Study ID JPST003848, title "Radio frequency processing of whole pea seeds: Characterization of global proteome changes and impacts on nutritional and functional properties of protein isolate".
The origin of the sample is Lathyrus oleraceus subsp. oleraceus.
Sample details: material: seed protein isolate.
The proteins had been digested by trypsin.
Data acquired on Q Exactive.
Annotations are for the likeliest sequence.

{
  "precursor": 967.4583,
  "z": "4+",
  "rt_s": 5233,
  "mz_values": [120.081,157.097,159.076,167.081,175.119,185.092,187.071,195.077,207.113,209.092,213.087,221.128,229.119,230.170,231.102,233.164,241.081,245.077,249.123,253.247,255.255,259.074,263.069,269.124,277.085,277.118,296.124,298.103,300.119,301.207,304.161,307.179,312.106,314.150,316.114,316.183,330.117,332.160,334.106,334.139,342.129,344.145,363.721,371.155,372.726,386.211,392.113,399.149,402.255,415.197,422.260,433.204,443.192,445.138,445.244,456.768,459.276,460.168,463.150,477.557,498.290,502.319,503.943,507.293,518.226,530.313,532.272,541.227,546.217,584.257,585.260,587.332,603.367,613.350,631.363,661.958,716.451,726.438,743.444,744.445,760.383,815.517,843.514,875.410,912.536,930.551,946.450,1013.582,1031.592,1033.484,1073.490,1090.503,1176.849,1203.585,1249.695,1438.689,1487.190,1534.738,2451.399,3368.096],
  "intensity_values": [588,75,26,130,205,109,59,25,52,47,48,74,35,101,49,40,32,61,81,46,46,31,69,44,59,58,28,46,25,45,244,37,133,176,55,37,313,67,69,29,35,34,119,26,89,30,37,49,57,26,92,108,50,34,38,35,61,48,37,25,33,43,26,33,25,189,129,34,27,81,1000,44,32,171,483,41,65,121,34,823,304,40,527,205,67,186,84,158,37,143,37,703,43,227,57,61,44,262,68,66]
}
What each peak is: y1 (175.12); y2 (304.16); y3 (433.20); y4 (532.27); y6 (760.38); y7 (875.41); y8 (946.45); y9 (1033.48); y10 (1090.50); y11 (1203.59); y14 (1534.74); b1 (301.21); b2 (402.26); b3 (459.28); b4 (530.31); b5 (631.36); b6 (744.45); b7 (843.51); b8 (930.55); b9 (1031.59); b11 (1249.70); y3-H2O (415.20); b5-H2O (613.35); b6-H2O (726.44); b8-H2O (912.54); b9-H2O (1013.58); a4 (502.32); a5 (603.37); a6 (716.45); a7 (815.52); internal PS-CO (157.10); internal TG (159.08); internal PS-H2O (167.08); internal PS (185.09); internal AD (187.07); internal TF-CO (221.13); internal EV (229.12); internal DE (245.08); internal TF (249.12); internal M(+15.99)E-H2O (259.07); internal DM(+15.99) (263.07); internal M(+15.99)E (277.09); internal FE (277.12); internal EGE-H2O (298.10); internal PSF-H2O (314.15); internal EGE (316.11); internal PSF (332.16); internal ADM(+15.99) (334.11); internal FAD (334.14); internal DEV (344.15); internal DM(+15.99)E (392.11); internal PSFL (445.24); internal ADM(+15.99)E (463.15); immonium F (120.08); cleaved tag (230.17)
ID: (+229.16)-ATGATLVSTFADM(+15.99)EGEETFEPSFLGSADEVVEER - 50%; or (+229.16)-ATGATLVSTFSDMEGEETFEPSFLGSADEVVEER - 50%
More than one sequence is compatible with the scan.